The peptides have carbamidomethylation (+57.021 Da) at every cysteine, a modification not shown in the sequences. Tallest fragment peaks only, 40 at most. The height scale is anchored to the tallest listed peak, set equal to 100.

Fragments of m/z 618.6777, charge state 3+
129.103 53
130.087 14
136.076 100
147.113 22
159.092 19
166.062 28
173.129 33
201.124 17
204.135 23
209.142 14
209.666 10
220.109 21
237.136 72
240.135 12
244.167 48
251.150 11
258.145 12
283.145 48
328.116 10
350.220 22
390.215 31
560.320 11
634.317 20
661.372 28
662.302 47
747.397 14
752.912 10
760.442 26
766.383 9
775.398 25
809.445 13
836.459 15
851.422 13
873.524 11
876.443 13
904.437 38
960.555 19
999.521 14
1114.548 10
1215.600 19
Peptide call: VHLTGEEKSLVTGLWGK
Posterior probability: 99%
Elemental formula: C84H136N22O25
Calculated monoisotopic mass: 1853.0047 Da
Precursor mass error: +3.5 ppm
Intensity explained: 43%
Cleavages seen: 11 of 16
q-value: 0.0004
Neutral mass: 1853.011 Da
Order taken from the database: V1-H2, T4-E7, G13-L14
Fragment annotation:
y1-18: 129.103
y1-17: 130.087
y1: 147.113
imm(W): 159.092
y2: 204.135
a2: 209.142
b2: 237.136
internal VTG-18: 240.135
internal VTG: 258.145
b3: 350.220
y3: 390.215
y5: 560.320
y6: 661.372
y14(2+): 752.912
y7: 760.442
b7: 766.383
y15(2+): 809.445
y8: 873.524
y9: 960.555
Apparently also in the isolation window: YFQTVTDYGKDLFEK/3 at m/z 618.64, with y7 836.459, y8 999.521, y9 1114.548, y10 1215.600

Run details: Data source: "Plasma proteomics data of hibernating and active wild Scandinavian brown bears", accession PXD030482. The sample material stems from Ursus arctos arctos. Recorded for this sample: material: blood plasma (EDTA); extract: 50K MWCO filter permeate. Cleavage enzyme: trypsin. Data were collected with HCD fragmentation on Q Exactive HF.